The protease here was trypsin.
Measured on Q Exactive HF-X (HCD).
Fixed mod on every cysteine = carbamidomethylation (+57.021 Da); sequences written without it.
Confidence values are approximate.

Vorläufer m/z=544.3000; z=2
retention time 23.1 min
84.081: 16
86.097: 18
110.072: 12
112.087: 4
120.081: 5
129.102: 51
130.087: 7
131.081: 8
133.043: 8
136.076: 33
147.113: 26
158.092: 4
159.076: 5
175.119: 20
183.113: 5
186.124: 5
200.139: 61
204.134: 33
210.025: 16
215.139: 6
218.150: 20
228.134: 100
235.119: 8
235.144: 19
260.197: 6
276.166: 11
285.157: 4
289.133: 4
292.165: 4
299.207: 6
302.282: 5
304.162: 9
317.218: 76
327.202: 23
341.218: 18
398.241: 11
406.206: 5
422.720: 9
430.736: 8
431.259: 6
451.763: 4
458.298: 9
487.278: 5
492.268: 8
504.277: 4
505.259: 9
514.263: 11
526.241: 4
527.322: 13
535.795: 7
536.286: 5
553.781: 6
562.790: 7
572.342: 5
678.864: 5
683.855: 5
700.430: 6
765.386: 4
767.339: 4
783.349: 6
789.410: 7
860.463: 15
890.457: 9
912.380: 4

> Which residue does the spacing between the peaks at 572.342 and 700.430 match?
Difference 128.088, in line with lysine (K) (residue mass 128.095).

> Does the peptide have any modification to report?
None.

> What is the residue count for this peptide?
Length: 9 residues.

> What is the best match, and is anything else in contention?
NLCKNPTLK [high]

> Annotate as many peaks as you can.
228.134 -> b2+, 200.139 -> a2+, 129.102 -> y1-H2O+, 147.113 -> y1+, 86.097 -> imm. L/I, 84.081 -> imm. K-NH3, 860.463 -> y7+, 458.298 -> y4+, 430.736 -> y7++, 133.043 -> imm. C(cam), 130.087 -> y1-NH3+, 535.795 -> parent-NH3++, 260.197 -> y2+, 700.430 -> y6+, 487.278 -> y8++, 572.342 -> y5+

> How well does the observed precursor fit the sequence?
Calculation gives m/z 544.3001, hence an error of -0.1 ppm.

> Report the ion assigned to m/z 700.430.
Assignment for m/z 700.430: y6+, i.e. the last 6 residues (KNPTLK), charge 1+.

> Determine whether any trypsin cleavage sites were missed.
Cleavage was missed after K4, for a total of 1.